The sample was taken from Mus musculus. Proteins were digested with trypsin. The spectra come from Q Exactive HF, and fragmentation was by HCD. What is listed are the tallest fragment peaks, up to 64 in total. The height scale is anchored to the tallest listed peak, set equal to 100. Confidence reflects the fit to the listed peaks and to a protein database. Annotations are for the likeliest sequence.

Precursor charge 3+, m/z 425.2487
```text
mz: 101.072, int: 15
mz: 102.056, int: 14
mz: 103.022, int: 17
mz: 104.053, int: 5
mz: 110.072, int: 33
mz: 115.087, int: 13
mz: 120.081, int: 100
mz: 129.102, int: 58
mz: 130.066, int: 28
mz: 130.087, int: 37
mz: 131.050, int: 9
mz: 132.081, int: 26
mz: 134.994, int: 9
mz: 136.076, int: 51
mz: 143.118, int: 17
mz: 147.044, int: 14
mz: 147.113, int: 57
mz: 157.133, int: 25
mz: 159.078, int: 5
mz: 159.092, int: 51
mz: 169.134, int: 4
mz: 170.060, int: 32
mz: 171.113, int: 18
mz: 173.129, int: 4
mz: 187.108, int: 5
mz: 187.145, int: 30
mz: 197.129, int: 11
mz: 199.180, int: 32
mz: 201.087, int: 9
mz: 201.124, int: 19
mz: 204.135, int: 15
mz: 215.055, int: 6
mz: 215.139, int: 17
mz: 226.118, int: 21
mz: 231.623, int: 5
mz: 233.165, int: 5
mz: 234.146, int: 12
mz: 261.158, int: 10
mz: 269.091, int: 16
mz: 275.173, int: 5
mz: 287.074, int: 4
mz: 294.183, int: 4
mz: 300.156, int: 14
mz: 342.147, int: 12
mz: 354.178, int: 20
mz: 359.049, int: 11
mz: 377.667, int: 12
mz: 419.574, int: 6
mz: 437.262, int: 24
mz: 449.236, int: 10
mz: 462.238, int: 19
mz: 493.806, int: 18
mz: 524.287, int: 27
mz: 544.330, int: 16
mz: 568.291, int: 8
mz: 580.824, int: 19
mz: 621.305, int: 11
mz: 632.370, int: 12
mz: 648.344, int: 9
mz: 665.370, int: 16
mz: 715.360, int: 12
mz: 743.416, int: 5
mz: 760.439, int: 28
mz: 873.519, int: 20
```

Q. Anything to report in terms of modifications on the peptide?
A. No reportable modification.

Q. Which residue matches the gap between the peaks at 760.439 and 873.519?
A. The spacing comes out at 113.080. That corresponds to leucine or isoleucine (L/I), residue mass 113.084.

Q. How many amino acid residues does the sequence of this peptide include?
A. 10 residues long.

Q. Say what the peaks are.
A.
- 147.113: y1 +K
- 632.370: y5
- 760.439: y6 +Q
- 873.519: y7 +L
- 437.262: y7^2
- 493.806: y8^2 +L
- 544.330: y9^2 +T
- 129.102: y1-H2O
- 130.087: y1-NH3
- 743.416: y6-NH3
- 419.574: precursor-NH3^3
- 101.072: imm(Q)
- 102.056: imm(E)
- 159.092: imm(W)

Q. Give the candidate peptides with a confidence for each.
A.
* WTLLQERVTK (prob. 99%)